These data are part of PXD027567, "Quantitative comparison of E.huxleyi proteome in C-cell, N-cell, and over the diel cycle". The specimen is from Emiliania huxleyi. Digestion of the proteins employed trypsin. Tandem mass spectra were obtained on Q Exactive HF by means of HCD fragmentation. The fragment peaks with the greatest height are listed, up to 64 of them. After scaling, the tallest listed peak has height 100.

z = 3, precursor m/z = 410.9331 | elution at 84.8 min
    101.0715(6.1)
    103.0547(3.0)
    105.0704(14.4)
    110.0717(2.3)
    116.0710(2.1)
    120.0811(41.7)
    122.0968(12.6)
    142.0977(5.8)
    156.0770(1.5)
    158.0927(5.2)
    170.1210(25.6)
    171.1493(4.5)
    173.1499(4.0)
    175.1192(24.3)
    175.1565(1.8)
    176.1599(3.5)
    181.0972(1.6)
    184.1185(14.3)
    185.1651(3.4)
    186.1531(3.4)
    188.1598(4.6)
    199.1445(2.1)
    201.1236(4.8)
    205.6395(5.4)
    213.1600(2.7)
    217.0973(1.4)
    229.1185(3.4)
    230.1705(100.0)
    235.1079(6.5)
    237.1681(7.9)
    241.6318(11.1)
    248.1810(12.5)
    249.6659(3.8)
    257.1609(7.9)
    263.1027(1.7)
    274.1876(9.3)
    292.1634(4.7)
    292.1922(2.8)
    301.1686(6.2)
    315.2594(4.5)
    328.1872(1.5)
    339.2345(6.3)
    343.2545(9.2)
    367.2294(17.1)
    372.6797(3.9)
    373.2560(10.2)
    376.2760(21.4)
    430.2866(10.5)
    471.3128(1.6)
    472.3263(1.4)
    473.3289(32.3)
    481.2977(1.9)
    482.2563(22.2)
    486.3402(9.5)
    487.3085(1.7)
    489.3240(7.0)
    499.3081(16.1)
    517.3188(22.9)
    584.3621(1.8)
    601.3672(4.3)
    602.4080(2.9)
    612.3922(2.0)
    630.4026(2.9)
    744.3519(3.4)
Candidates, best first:
* (tmt)-ISSLQPK(tmt) [95%]
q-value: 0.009 | Measured neutral mass: 1229.777 Da
Fragment annotation: 230.1705 is cleaved tag, 473.3289 is y2, 517.3188 is b3, 376.2760 is y1, 499.3081 is b3-H2O, 430.2866 is b2, 343.2545 is b1, 237.1681 is y2++, 489.3240 is a3, 101.0715 is Imm-Q, 315.2594 is a1, 630.4026 is b4, 602.4080 is a4, 612.3922 is b4-H2O, 584.3621 is y3-NH3